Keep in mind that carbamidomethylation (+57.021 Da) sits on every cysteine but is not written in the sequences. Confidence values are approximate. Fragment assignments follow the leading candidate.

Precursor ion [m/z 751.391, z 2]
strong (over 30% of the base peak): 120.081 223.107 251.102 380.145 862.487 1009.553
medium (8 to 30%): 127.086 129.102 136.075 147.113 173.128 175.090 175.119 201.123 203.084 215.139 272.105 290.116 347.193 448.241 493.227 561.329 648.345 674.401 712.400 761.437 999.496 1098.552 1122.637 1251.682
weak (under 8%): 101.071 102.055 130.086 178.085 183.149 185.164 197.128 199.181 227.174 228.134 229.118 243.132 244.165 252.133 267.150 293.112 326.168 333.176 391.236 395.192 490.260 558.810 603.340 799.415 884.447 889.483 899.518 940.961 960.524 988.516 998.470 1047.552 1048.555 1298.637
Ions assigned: 147.113: y1 +K, 347.193: y3 +AE, 448.241: y4 +T, 561.329: y5 +L, 674.401: y6 +L, 761.437: y7 +S, 862.487: y8 +T, 1009.553: y9 +F, 1122.637: y10 +L, 1251.682: y11 +E, 251.102: b2 +SY, 380.145: b3 +E, 493.227: b4 +L, 129.102: y1-18, 130.086: y1-17, 223.107: a2, 173.128: internal-SL-28, 197.128: internal-LT-18, 199.181: internal-LL-28, 201.123: internal-SL, 215.139: internal-LT, 227.174: internal-LL, 243.132: internal-EL, 293.112: internal-YE, 102.055: Imm-E, 120.081: Imm-F, 136.075: Imm-Y
Candidate sequences:
  SYELFTSLLTAEK | 99%
Mods: none
Formula: C69H108N14O23
Calculated mass: 1500.7712 Da
Precursor neutral mass: 1500.767 Da
Stretches of unproven order: S1-Y2, A11-E12

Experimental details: The sample material stems from Marchantia polymorpha. Experimental condition: run type: fraction series; material: thallus with rhizoids; pooled conditions: Tak-1, Tak-2, Mpfer-1, Mpmri-1; extract: strong cation exchange fractionation; fraction: SCX fraction 7. Digestion was done with trypsin. Recorded with HCD fragmentation (instrument: Q Exactive Plus).